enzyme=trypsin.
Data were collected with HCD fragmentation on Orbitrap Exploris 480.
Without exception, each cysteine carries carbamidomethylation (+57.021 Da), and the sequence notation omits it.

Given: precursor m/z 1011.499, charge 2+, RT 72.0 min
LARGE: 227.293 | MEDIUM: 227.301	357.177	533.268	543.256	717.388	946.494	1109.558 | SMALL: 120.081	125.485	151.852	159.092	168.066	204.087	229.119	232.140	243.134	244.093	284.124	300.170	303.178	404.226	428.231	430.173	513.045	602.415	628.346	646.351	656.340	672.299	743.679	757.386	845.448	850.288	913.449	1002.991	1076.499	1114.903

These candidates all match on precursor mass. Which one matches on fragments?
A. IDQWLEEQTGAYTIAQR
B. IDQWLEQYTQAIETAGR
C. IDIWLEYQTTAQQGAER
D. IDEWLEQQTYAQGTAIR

B = IDQWLEQYTQAIETAGR.

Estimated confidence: 0.99
Peak assignments: y2 (232.140); y3 (303.178); y4 (404.226); y5 (533.268); y6 (646.351); y7 (717.388); y8 (845.448); y9 (946.494); y10 (1109.558); b2 (229.119); b3 (357.177); b4 (543.256); b5 (656.340); b7 (913.449); b8 (1076.499); y6-H2O (628.346); p-NH3(2+) (1002.991); LE internal (243.134); DQ internal (244.093); WL internal (300.170); QWL internal (428.231); DQW internal (430.173); immonium W (159.092)